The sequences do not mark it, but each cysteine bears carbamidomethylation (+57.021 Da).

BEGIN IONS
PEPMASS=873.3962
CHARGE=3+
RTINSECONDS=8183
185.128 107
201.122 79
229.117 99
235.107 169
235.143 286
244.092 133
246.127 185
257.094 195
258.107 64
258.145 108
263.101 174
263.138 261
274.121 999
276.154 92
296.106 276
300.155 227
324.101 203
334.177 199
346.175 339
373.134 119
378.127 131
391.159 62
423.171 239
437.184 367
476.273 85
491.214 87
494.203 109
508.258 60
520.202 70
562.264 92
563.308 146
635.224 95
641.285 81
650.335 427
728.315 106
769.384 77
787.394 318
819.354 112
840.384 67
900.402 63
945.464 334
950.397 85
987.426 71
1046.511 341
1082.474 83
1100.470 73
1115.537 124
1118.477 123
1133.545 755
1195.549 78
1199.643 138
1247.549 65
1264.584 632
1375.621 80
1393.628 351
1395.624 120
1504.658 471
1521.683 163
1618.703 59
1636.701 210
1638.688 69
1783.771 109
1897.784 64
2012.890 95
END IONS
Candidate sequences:
- LCYVALDFDQEMSTASHSSSLEK, 99%
Modifications: only the fixed ones | Theoretical neutral mass: 2617.1676 Da | Precursor mass error: -0.3 ppm | Cleavages seen: 15 of 22 | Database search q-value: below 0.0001 | Precursor neutral mass: 2617.167 Da | Order not fixed by the main ion series: L1-C2, V4-D7, A15-S16, S20-L21, E22-K23
Peaks accounted for: 185.13 -> int. AL, 201.12 -> int. SL, 229.12 -> int. LD, 235.11 -> int. DF-CO, 235.14 -> int. YV-CO, 244.09 -> int. DQ, 246.13 -> a2, 258.11 -> int. QE, 258.15 -> y2-H2O, 263.10 -> int. DF, 263.14 -> int. YV, 274.12 -> b2, 276.15 -> y2, 296.11 -> int. CY-CO, 300.16 -> int. ALD, 324.10 -> int. CY, 334.18 -> int. YVA, 373.13 -> int. DQE, 378.13 -> int. DFD, 391.16 -> int. FDQ, 423.17 -> int. CYV, 437.18 -> b3, 476.27 -> y4, 491.21 -> int. LDFD, 520.20 -> int. FDQE, 563.31 -> y5, 650.34 -> y6, 769.38 -> y7-H2O, 787.39 -> y7, 945.46 -> y9, 1046.51 -> y10, 1115.54 -> y11-H2O, 1133.55 -> y11, 1247.55 -> y12-NH3, 1264.58 -> y12, 1375.62 -> y13-H2O, 1393.63 -> y13, 1504.66 -> y14-NH3, 1521.68 -> y14, 1618.70 -> y15-H2O, 1636.70 -> y15, 1783.77 -> y16

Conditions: Source species: Schistosoma mansoni. For digestion, trypsin was used.